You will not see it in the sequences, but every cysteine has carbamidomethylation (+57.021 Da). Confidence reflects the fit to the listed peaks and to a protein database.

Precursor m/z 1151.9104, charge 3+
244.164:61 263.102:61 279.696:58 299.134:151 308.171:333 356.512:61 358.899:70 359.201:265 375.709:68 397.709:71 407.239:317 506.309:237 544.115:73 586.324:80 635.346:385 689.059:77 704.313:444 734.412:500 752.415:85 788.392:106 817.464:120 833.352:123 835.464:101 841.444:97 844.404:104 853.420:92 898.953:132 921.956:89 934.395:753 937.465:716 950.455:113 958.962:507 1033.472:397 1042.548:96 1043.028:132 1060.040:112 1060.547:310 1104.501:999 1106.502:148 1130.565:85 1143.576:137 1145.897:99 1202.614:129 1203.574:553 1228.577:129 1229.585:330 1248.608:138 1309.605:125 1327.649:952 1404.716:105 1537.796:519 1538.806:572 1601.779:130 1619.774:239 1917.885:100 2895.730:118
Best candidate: GLHVVEVTYDDVPIPNSPFK[Carbamyl]VAVTEGCQPSR (confidence 99%)
Formula: C152H237N41O49S | Error: +1.7 ppm | Share of listed intensity explained: 69% | Bond coverage: 17 of 30 | Protein match: Filamin-B (FLNB, O75369) | Organism: Homo sapiens | Residues whose order the peaks leave open: G1-H3, Y9-D11, P13-I14, P15-N16, S17-K20, G26-Q28, P29-R31
Explained peaks:
359.20,y_3 +PSR
704.31,y_6 +GCQ
833.35,y_7 +E
934.40,y_8 +T
1033.47,y_9 +V
1104.50,y_10 +A
1203.57,y_11 +V
853.42,y_15^2
958.96,y_17^2 +PN
308.17,b_3 +GLH
407.24,b_4 +V
506.31,b_5 +V
635.35,b_6 +E
734.41,b_7 +V
835.46,b_8 +T
1228.58,b_11 +YDD
1327.65,b_12 +V
1537.80,b_14 +PI
1601.78,y_14-17
844.40,y_15-18^2
950.46,y_17-17^2
817.46,b_8-18
1202.61,b_22-17^2
1145.90,precursor-18^3
299.13,internal PNS
1538.81,b_14 iso1

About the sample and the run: The biological material was derived from Homo sapiens. Experimental condition: strain: LoVo. Digestion enzyme: trypsin. The method of fragmentation was HCD.